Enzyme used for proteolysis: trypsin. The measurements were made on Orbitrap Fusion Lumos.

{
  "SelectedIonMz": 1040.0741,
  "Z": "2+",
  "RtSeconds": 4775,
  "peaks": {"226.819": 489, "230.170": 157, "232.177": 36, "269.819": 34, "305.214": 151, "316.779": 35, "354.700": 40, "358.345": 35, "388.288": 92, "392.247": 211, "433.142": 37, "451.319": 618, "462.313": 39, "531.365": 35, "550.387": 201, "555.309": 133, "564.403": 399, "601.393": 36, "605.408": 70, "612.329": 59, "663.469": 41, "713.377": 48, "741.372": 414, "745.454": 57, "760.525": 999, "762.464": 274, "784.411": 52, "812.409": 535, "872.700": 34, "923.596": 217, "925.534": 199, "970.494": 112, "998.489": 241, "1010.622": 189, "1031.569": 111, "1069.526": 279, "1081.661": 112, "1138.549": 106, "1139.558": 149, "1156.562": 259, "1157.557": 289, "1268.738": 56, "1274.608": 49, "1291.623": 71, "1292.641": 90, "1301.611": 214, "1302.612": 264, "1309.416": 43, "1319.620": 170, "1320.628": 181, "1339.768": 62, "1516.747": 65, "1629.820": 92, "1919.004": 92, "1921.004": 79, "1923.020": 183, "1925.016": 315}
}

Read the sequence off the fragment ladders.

Precursor record: m/z 1040.0741 | charge 2+ | neutral mass 2078.134 Da.

y series (read from the C-terminus; start 19.018, water plus a proton):
y1 451.319: +432.301 = K(+304.21)
y2 564.403: +113.084 = L/I
y3 663.469: +99.066 = V
y4 760.525: +97.056 = P
y5 923.596: +163.071 = Y
y6 1010.622: +87.026 = S
y7 1081.661: +71.039 = A
Final y -> MH+: 997.48 = a gap, left open

The b ladder begins at 1.007 (a proton) and is read from the N-terminus:
b1 392.247: +391.240 = S with the terminal +304.21
b2 555.309: +163.062 = Y
b3 612.329: +57.020 = G
b4 741.372: +129.043 = E
b5 812.409: +71.037 = A
b6 998.489: +186.080 = W
b7 1069.526: +71.037 = A
b8 1156.562: +87.036 = S
b9 1319.620: +163.058 = Y

[+304.2071]-SYGEAWASYPVLK[+304.2071], calculated mass 2078.133 Da, is the peptide that was matched. The masses do not tell L from I, so that choice is not read from the ladders.

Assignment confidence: near certain, 99%
Fragment matches: 305.214 (intact tag), 392.247 (b1), 451.319 (y1), 555.309 (b2), 564.403 (y2), 612.329 (b3), 663.469 (y3), 713.377 (a4), 741.372 (b4), 760.525 (y4), 784.411 (a5), 812.409 (b5), 923.596 (y5), 970.494 (a6), 998.489 (b6), 1010.622 (y6), 1031.569 (precursor-NH3++), 1069.526 (b7), 1081.661 (y7), 1138.549 (b8-H2O), 1139.558 (b8-H2O M+1), 1156.562 (b8), 1157.557 (b8 M+1), 1291.623 (a9), 1301.611 (b9-H2O), 1302.612 (b9-H2O M+1), 1319.620 (b9), 1320.628 (b9 M+1)